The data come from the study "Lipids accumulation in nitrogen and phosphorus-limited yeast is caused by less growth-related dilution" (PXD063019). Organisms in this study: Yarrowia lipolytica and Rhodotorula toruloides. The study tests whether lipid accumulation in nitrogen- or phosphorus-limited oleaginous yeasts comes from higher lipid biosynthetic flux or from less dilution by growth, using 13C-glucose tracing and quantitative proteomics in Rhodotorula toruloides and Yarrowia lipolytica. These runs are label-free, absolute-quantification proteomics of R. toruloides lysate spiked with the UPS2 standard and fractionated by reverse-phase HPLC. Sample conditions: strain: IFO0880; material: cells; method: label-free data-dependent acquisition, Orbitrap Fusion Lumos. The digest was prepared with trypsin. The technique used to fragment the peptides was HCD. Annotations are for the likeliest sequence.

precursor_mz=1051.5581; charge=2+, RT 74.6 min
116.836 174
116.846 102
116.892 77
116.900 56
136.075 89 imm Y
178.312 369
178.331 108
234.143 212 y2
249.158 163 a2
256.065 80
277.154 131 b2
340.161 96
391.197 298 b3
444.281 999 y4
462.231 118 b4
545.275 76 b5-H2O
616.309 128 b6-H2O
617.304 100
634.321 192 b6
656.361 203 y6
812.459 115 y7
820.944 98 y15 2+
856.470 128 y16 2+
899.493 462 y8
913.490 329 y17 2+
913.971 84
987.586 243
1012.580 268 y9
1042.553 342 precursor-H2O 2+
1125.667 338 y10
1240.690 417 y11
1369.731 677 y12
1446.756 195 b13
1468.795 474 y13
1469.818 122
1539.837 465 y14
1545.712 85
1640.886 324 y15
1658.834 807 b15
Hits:
#1 LYNATAVEDLISRPDPLSK, 99%
Modified residues: none; Elemental formula: C93H152N24O31; Monoisotopic mass: 2101.1055 Da; Precursor mass error: -1.8 ppm; Share of listed intensity explained: 83%; Residues whose order the peaks leave open: L1-Y2, P14-D15, P16-L17, S18-K19